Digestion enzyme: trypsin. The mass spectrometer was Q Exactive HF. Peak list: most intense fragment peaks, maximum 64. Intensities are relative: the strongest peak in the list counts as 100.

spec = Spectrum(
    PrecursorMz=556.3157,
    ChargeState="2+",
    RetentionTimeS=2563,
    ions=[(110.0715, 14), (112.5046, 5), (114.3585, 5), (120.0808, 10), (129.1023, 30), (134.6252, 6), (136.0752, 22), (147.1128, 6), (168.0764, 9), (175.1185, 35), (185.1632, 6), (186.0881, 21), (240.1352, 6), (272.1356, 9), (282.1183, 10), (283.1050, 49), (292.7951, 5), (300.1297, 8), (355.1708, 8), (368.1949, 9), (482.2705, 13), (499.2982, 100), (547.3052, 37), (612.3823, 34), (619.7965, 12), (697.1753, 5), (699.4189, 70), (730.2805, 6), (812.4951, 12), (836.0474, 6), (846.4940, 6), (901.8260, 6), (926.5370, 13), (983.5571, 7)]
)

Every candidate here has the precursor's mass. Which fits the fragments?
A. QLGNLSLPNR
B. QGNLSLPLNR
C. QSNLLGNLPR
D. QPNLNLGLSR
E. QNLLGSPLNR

Select B (QGNLSLPLNR).

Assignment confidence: 0.99
Peak annotations: 499.30 = y4, 699.42 = y6, 283.11 = b3-NH3, 547.31 = precursor-H2O++, 175.12 = y1, 612.38 = y5, 186.09 = b2, 482.27 = y4-NH3, 926.54 = y8, 812.50 = y7, 282.12 = b3-H2O, 272.14 = a3, 168.08 = b2-H2O, 300.13 = b3, 983.56 = y9